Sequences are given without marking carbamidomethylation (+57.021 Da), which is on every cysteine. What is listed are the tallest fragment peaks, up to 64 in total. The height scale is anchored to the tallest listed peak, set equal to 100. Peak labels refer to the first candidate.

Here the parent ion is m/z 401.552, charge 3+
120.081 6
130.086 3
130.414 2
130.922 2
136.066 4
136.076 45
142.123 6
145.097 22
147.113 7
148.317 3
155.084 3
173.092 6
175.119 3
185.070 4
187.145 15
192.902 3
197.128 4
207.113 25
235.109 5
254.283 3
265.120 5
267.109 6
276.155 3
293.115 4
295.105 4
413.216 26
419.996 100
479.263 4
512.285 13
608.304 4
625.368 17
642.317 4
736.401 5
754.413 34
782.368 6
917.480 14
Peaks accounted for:
m/z 147.113: y_1 +K
m/z 276.155: y_2 +E
m/z 413.216: y_3 +H
m/z 207.113: y_3^2
m/z 512.285: y_4 +V
m/z 625.368: y_5 +L
m/z 754.413: y_6 +E
m/z 917.480: y_7 +Y
m/z 130.086: y_1-NH3
m/z 736.401: y_6-H2O
m/z 197.128: b_2-H2O
m/z 187.145: a_2
m/z 145.097: internal-TA-CO
m/z 155.084: internal-TA-H2O
m/z 173.092: internal-TA
m/z 235.109: internal-AY
m/z 265.120: internal-YE-CO
m/z 267.109: internal-HE
m/z 293.115: internal-YE
m/z 479.263: internal-ELVH
m/z 136.076: imm Y
Best candidate: LTAYELVHEK (near certain, 99%)
Molecular formula: C55H87N13O17 | Calculated monoisotopic mass: 1201.6343 Da | Precursor neutral mass: 1201.634 Da

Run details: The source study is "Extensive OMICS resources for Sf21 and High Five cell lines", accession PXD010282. The study covers Spodoptera frugiperda and Trichoplusia ni. Protease used: trypsin. Processing: isotope clusters collapsed and converted to charge 1; other peaks left as measured.